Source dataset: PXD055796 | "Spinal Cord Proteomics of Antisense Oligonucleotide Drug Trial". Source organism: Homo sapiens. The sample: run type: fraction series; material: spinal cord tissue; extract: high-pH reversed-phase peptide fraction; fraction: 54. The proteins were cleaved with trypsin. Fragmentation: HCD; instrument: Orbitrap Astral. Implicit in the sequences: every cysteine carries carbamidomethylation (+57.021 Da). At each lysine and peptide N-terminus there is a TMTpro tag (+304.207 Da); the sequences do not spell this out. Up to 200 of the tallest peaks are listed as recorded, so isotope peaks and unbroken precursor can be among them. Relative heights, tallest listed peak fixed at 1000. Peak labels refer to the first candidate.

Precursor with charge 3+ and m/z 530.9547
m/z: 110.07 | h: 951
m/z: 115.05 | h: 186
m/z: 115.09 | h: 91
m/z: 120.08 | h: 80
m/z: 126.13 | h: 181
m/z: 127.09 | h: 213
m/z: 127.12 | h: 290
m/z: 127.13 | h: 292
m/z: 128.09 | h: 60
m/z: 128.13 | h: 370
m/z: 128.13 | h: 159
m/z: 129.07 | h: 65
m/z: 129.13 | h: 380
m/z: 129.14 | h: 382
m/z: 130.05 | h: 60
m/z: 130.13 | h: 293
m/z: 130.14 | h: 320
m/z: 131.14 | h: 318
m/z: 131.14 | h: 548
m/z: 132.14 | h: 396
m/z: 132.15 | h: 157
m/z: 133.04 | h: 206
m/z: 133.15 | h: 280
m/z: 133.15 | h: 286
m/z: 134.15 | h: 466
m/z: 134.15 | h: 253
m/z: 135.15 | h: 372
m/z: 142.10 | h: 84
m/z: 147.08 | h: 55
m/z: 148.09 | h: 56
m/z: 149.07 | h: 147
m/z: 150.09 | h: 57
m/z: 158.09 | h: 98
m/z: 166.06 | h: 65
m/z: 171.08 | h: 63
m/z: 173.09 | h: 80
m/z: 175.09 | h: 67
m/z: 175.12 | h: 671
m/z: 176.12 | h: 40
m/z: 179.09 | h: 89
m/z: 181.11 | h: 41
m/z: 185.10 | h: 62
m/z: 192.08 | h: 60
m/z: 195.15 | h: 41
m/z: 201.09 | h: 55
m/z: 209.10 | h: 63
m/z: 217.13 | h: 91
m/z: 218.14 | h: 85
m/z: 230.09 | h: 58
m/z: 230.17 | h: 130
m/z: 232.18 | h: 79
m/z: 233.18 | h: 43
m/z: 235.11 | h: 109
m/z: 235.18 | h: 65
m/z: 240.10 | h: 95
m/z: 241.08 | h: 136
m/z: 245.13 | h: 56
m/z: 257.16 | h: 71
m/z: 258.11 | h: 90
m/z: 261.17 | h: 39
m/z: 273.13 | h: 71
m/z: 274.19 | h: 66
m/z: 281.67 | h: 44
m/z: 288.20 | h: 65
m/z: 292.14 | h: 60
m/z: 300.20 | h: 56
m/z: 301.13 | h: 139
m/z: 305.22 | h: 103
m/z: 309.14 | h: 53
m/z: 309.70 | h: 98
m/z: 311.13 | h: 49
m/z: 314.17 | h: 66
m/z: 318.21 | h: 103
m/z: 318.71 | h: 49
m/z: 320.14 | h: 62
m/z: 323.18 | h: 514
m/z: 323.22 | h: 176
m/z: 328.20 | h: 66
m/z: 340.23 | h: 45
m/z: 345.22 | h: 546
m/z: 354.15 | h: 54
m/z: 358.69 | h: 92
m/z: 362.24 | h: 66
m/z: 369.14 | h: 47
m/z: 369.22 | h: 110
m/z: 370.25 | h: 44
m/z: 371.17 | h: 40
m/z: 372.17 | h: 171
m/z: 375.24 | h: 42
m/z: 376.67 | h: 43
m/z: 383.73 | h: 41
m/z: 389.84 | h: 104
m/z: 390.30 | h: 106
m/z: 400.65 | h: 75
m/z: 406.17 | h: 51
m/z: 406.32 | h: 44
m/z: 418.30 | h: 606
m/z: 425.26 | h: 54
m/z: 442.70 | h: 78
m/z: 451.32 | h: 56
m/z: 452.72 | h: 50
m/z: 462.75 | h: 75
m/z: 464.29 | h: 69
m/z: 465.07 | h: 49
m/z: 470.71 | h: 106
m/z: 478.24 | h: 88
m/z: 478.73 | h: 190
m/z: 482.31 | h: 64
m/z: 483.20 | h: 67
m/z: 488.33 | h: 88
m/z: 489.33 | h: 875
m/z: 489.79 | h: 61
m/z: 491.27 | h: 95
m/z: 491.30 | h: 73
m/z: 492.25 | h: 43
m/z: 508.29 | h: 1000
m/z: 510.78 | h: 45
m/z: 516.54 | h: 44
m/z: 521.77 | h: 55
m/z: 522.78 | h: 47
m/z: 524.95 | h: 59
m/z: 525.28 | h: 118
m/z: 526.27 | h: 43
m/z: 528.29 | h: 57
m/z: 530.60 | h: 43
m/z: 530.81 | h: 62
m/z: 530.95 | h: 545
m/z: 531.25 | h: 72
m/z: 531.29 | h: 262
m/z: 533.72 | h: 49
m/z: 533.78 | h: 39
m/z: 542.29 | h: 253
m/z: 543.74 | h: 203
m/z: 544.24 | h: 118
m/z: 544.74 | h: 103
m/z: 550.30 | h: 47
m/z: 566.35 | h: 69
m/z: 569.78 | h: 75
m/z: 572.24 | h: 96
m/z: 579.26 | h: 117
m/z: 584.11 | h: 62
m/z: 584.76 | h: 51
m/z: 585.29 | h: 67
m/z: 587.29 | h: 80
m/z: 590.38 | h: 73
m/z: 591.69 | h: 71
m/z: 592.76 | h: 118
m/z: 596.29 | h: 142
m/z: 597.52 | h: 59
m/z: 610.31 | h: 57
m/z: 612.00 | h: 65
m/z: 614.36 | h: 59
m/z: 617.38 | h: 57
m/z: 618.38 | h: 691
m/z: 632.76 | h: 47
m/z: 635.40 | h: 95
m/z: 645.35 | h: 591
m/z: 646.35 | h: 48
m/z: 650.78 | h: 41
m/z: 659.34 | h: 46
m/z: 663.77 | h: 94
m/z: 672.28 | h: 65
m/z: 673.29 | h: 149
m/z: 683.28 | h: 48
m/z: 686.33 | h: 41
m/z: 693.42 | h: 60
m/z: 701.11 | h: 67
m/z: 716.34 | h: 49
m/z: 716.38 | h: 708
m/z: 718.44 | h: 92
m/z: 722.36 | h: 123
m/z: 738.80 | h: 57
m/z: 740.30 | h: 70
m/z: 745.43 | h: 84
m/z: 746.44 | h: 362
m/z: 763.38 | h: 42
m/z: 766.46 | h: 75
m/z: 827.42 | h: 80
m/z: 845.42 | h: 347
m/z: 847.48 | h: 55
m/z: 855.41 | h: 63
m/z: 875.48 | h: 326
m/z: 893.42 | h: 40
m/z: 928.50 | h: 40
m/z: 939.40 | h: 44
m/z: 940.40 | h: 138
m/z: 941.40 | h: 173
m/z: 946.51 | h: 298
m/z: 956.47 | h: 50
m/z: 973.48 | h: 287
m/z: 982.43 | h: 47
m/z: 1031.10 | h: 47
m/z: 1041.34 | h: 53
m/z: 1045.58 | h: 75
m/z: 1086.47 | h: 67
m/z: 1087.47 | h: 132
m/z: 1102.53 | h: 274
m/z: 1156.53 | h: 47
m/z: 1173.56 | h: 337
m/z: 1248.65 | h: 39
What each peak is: 175.12: y1 | 274.19: y2 | 345.22: y3 | 508.29: y4 | 645.35: y5 | 323.18: y5²⁺ | 716.38: y6 | 358.69: y6²⁺ | 845.42: y7 | 973.48: y8 | 1102.53: y9 | 1173.56: y10 | 587.29: y10²⁺ | 418.30: b1 | 489.33: b2 | 618.38: b3 | 746.44: b4 | 875.48: b5 | 946.51: b6 | 542.29: b7²⁺ | 659.34: b9²⁺ | 158.09: y1-NH3 | 257.16: y2-NH3 | 328.20: y3-NH3 | 827.42: y7-H2O | 956.47: y8-NH3 | 478.24: y8-H2O²⁺ | 478.73: y8-NH3²⁺ | 1156.53: y10-NH3 | 928.50: b6-H2O | 533.78: b7-NH3²⁺ | 390.30: a1 | 590.38: a3 | 718.44: a4 | 847.48: a5 | 524.95: p-H2O³⁺ | 525.28: p-NH3³⁺ | 530.95: p³⁺ | 173.09: int(AE-CO) | 181.11: int(AH-CO) | 201.09: int(AE) | 209.10: int(AH) | 240.10: int(EQ-H2O) | 258.11: int(EQ) | 273.13: int(HY-CO) | 301.13: int(HY) | 372.17: int(AHY) | 110.07: immonium H | 305.22: cleaved tag | 126.13: tag reporter | 127.12: tag reporter | 127.13: tag reporter | 128.13: tag reporter | 128.13: tag reporter | 129.13: tag reporter | 129.14: tag reporter | 130.13: tag reporter | 130.14: tag reporter | 131.14: tag reporter | 131.14: tag reporter | 132.14: tag reporter | 132.15: tag reporter | 133.15: tag reporter | 133.15: tag reporter | 134.15: tag reporter | 134.15: tag reporter | 135.15: tag reporter | 176.12: y1 iso1 | 531.29: p³⁺ iso1 | 646.35: y5 iso1
Peptide: LAEQEAHYAVR
Confidence: 99%
PTMs: only the fixed ones
Calculated monoisotopic mass: 1589.8486 Da
Mass error: -4.0 ppm
Intensity explained: 66%
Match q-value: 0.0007
Protein: GTPase IMAP family member 4 (GIMAP4, Q9NUV9)
Order taken from the database: none